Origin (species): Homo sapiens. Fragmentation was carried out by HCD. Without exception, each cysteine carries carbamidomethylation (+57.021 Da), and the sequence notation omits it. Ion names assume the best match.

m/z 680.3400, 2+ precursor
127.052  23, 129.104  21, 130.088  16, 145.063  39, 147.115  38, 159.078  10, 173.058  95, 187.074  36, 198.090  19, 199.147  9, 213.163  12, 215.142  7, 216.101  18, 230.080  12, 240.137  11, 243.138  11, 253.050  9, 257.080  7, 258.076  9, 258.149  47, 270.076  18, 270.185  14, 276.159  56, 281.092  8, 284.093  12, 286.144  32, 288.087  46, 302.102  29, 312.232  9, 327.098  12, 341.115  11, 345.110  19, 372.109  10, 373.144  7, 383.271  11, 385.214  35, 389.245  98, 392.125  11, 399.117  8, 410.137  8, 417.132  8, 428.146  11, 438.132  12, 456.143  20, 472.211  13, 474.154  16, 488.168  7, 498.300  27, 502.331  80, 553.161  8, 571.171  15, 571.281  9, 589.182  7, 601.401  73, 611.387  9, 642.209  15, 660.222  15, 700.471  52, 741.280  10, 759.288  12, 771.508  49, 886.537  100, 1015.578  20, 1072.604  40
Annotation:
y1 147.115
y2 276.159
y3 389.245
y4 502.331
y5 601.401
y6 700.471
y7 771.508
y8 886.537
y9 1015.578
y10 1072.604
b2 173.058
b3 288.087
b4 345.110
b5 474.154
b6 589.182
b7 660.222
b8 759.288
y1-H2O 129.104
y1-NH3 130.088
y2-H2O 258.149
b3-H2O 270.076
b4-H2O 327.098
b5-H2O 456.143
b6-H2O 571.171
b7-H2O 642.209
b8-H2O 741.280
a2 145.063
int. GE-CO 159.078
int. GE 187.074
int. VV 199.147
int. VI 213.163
int. LE-CO 215.142
int. GDG 230.080
int. LE 243.138
int. AVV 270.185
int. DGE-H2O 284.093
int. DAV 286.144
int. DGE 302.102
int. VVI 312.232
int. GEDA 373.144
int. AVVI 383.271
int. DAVV 385.214
int. DGED 417.132
Best hit: DGDGEDAVVILEK, 99%
Modified residues: none | Cleavages seen: 11 of 12 | Protein: m7GpppX diphosphatase (DCPS, Q96C86) | Location: 74-86 | Observed mass: 1358.665 Da | Order not shown by the fragments: D1-G2